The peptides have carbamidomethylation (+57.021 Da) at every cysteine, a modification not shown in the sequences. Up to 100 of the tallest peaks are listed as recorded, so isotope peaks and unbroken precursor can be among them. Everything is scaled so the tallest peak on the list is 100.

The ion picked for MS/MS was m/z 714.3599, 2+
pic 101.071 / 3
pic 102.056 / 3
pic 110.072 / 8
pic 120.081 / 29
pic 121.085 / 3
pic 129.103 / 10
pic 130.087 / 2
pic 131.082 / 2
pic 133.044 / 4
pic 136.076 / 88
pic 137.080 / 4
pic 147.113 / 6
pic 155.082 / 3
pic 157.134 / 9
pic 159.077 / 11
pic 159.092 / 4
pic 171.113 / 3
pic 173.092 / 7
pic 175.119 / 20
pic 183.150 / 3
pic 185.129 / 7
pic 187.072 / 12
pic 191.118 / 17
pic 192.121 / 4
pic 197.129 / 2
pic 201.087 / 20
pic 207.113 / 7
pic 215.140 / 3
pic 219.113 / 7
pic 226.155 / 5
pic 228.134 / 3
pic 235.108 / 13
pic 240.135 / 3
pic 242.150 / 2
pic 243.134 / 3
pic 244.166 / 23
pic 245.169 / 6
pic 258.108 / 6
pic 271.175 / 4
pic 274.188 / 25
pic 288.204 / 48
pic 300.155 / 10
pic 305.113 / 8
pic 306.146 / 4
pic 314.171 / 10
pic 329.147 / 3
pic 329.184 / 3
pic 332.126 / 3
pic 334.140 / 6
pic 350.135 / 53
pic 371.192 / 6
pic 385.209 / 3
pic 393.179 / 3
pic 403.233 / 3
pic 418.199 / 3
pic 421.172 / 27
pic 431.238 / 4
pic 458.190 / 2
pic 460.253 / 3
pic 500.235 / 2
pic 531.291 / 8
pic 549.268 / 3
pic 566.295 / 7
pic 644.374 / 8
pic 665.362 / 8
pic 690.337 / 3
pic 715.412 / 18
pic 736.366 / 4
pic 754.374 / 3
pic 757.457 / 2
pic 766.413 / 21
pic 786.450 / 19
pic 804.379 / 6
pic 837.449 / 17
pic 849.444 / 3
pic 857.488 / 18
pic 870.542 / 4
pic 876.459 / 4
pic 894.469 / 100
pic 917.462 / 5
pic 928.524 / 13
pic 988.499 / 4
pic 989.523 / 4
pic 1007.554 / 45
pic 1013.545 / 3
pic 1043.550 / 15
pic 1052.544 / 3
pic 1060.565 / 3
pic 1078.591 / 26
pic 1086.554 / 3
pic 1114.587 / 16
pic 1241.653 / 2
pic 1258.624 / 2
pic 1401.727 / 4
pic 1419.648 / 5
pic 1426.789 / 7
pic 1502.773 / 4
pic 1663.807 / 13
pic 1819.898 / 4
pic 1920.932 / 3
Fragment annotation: 175.119 -> y1 | 288.204 -> y2 | 403.233 -> y3 | 566.295 -> y4 | 665.362 -> y5 | 766.413 -> y6 | 837.449 -> y7 | 894.469 -> y8 | 1007.554 -> y9 | 1078.591 -> y10 | 1241.653 -> y11 | 187.072 -> b2 | 350.135 -> b3 | 421.172 -> b4 | 271.175 -> y2-NH3 | 549.268 -> y4-NH3 | 876.459 -> y8-H2O | 531.291 -> y10-NH3^2 | 332.126 -> b3-H2O | 159.077 -> a2 | 393.179 -> a4 | 155.082 -> internal AT-H2O | 157.134 -> internal AL-CO | 171.113 -> internal LG | 173.092 -> internal AT | 185.129 -> internal AL | 207.113 -> internal AY-CO | 235.108 -> internal AY | 242.150 -> internal ALG | 306.146 -> internal AYA | 329.184 -> internal GATV | 136.076 -> imm(Y) | 137.080 -> imm(Y) 13C
Peptide: DAYALGATVYDLR
Confidence in the match: confident, 99%
Lower-ranked matches: none in contention
Modifications: none
Error: -2.8 ppm
Bond coverage: 11 of 12
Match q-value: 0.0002
Protein match: Lipid II:glycine glycyltransferase (femX1, A0ABY3Z479)
Neutral mass: 1426.705 Da
Residues whose order the peaks leave open: D1-A2

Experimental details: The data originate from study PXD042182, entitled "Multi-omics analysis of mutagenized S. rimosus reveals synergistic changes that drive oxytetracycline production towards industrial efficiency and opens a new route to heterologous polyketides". The sample was sourced from Streptomyces rimosus subsp. rimosus. Experimental condition: material: cells. Digestion protease: trypsin. The data come from Q Exactive HF. Peaks come from MaxQuant's processed lists, in which most multiply charged fragments are given as 1+.